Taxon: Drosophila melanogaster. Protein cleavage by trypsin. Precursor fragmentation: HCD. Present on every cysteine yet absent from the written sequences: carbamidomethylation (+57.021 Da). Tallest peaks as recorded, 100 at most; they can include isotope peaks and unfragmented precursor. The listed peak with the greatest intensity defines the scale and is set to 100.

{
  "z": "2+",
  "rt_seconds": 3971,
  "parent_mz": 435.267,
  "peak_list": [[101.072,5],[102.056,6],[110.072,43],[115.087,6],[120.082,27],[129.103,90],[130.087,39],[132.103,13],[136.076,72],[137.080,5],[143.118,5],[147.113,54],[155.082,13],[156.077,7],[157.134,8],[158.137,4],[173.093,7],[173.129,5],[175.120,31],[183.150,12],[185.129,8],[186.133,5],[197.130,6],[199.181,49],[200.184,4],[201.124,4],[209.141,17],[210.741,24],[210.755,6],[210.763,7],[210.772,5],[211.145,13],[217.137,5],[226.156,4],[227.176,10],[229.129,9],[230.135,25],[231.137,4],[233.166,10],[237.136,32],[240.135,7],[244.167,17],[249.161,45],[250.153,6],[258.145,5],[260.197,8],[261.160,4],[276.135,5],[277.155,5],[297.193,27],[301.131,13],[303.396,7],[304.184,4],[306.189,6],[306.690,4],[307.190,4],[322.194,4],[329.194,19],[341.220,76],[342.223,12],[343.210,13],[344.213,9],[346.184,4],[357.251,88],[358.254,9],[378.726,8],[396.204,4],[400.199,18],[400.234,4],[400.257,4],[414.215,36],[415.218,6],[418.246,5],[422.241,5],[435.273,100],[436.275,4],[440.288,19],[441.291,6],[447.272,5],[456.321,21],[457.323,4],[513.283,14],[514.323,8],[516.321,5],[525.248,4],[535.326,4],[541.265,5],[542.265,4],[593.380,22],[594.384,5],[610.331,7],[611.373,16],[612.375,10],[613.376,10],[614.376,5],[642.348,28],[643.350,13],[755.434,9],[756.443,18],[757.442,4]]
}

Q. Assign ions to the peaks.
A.
- 147.113: y1
- 260.197: y2
- 357.251: y3
- 456.321: y4
- 593.380: y5
- 297.193: y5²⁺
- 756.443: y6
- 378.726: y6²⁺
- 277.155: b2
- 414.215: b3
- 513.283: b4
- 610.331: b5
- 129.103: y1-H2O
- 130.087: y1-NH3
- 396.204: b3-H2O
- 249.161: a2
- 400.199: int YHV
- 447.272: int HVPI
- 110.072: immonium H
- 136.076: immonium Y
- 137.080: immonium Y 13C
- 358.254: y3 13C
- 415.218: b3 13C
- 457.323: y4 13C
- 594.384: y5 13C
- 757.442: y6 13C

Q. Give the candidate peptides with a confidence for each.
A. LYHVPIK
Match confidence: firm
Not ruled out: -

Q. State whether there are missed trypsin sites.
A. No.

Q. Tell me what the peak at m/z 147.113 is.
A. Ion: y1. m/z: 147.113. Corresponds to the last residue (K), charge 1+.

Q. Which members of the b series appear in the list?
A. b2, b3, b4 and b5.